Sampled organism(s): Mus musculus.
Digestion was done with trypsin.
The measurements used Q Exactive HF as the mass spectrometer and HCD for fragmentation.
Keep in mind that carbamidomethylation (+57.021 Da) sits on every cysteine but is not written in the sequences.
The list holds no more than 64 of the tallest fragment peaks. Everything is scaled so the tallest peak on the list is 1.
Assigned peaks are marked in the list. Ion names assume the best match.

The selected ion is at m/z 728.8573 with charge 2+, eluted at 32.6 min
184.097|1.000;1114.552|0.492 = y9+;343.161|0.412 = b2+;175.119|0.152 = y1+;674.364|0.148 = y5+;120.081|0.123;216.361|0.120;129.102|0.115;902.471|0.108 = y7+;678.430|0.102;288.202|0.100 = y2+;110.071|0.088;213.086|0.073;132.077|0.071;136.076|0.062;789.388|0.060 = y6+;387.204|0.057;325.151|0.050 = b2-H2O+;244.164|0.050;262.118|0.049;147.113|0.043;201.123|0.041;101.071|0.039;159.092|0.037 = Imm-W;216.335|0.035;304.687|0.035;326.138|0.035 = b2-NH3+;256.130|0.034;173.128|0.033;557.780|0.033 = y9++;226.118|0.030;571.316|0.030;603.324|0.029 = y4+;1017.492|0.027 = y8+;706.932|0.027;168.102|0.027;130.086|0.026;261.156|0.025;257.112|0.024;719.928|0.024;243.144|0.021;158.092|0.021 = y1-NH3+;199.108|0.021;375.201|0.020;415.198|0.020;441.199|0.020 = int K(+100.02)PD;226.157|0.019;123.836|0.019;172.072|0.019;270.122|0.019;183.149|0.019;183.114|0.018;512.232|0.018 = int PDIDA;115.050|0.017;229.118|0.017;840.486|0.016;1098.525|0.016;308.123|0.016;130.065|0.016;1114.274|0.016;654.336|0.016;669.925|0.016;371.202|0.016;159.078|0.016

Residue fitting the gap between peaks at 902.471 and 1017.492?
The observed gap, 115.021, agrees with the residue mass of aspartate (D), 115.027.

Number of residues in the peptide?
11 residues in total.

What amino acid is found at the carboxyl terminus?
It is arginine (R).

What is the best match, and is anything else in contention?
NK(+100.02)PDIDAWELR
Match confidence: fairly confident, 90%

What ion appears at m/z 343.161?
The peak at m/z 343.161 comes from b2+, that is, the first 2 residues (NK), charge 1+.

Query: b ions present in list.
b2.

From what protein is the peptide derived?
Cytochrome c oxidase subunit 5A, mitochondrial (Cox5a, P12787), residues 57 to 67.